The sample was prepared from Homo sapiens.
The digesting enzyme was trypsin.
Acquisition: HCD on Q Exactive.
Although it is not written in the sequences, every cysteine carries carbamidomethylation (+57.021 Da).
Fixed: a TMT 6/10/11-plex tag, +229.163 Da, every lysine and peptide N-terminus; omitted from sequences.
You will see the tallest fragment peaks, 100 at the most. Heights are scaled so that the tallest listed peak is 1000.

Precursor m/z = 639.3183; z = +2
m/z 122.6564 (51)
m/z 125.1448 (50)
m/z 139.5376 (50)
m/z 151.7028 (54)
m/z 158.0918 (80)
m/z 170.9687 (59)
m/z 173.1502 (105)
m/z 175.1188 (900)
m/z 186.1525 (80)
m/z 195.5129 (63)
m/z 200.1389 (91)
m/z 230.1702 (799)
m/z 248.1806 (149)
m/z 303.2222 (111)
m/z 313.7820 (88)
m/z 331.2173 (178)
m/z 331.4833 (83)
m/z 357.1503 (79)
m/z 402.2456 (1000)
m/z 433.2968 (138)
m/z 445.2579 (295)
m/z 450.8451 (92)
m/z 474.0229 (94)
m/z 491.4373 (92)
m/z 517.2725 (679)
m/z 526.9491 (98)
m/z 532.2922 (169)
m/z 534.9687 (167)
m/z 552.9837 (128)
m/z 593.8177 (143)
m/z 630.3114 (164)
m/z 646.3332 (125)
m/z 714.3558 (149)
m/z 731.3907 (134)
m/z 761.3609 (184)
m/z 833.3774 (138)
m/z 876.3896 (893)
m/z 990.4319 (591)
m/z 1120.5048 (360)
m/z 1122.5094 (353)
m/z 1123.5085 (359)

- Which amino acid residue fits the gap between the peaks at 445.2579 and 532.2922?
  Subtraction gives 87.0343, which matches the residue mass of serine (S) (87.0320).

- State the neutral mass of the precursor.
  1276.622 Da, i.e. (m/z − 1.00728) × 2.

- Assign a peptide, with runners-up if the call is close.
  TNSNDDNIR [almost certain, 99%]

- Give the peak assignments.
  402.2456 [y3] | 175.1188 [y1] | 876.3896 [b6] | 230.1702 [tag ion] | 517.2725 [y4] | 990.4319 [b7] | 445.2579 [b2] | 761.3609 [b5] | 331.2173 [b1] | 532.2922 [b3] | 630.3114 [prec-18^2] | 833.3774 [y7] | 646.3332 [b4] | 303.2222 [a1] | 158.0918 [y1-17]

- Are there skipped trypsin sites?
  It has none.

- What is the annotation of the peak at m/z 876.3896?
  The m/z 876.3896 peak is b6, meaning the first 6 residues (TNSNDD), charge 1+.

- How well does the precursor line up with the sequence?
  Calculated m/z 639.3178 implies an error of +0.8 ppm.